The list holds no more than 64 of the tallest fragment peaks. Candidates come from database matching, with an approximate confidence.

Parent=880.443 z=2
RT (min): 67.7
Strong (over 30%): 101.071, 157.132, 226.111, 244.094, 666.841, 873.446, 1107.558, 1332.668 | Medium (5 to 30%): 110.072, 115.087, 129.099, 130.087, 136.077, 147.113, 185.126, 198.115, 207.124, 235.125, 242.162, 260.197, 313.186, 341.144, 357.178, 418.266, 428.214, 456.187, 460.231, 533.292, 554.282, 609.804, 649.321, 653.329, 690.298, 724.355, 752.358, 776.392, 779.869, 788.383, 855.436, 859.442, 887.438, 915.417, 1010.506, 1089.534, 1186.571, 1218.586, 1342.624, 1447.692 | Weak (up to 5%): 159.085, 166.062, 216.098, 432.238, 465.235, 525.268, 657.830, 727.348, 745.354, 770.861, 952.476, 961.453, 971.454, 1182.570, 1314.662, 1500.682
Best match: ALQDPQPHPGWDGTLK
Reliability: 99%
Modifications: none
Chemical formula: C79H118N22O24
Calculated monoisotopic mass: 1758.8689 Da
Share of listed intensity explained: 79%
Bond coverage: 12 of 15
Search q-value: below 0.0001
Protein: Carboxylic ester hydrolase (CEL, A0A8V1ALS7)
Position in protein: 77-92
Precursor neutral mass: 1758.871 Da
What each peak is: y8 at 873.45, y10 at 1107.56, y12++ at 666.84, y12 at 1332.67, internal-QD at 244.09, imm(Q) at 101.07, a2 at 157.13, y4 at 418.27, y10++ at 554.28, b2 at 185.13, b4 at 428.21, b8 at 887.44, y1 at 147.11, y13 at 1447.69, y14-NH3++ at 779.87, internal-PQPH at 460.23, b3 at 313.19, y8-H2O at 855.44, y1-NH3 at 130.09, y2 at 260.20, y13++ at 724.36, b6 at 653.33, y10-H2O at 1089.53, b12 at 1342.62, y7 at 776.39, internal-QDP at 341.14, internal-PHPGWD at 690.30, y9 at 1010.51, y11-NH3 at 1218.59, imm(H) at 110.07, a8 at 859.44, y14++ at 788.38, internal-LQD at 357.18, internal-PGWD at 456.19, y5 at 533.29, y11-NH3++ at 609.80, y12-H2O++ at 657.83, y12-H2O at 1314.66, b5 at 525.27, internal-QD-CO at 216.10, b14 at 1500.68

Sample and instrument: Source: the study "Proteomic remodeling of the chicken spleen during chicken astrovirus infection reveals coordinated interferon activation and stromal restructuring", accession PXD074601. Sample source (organism): Gallus gallus. The sample was digested using trypsin. Data were collected on Q Exactive.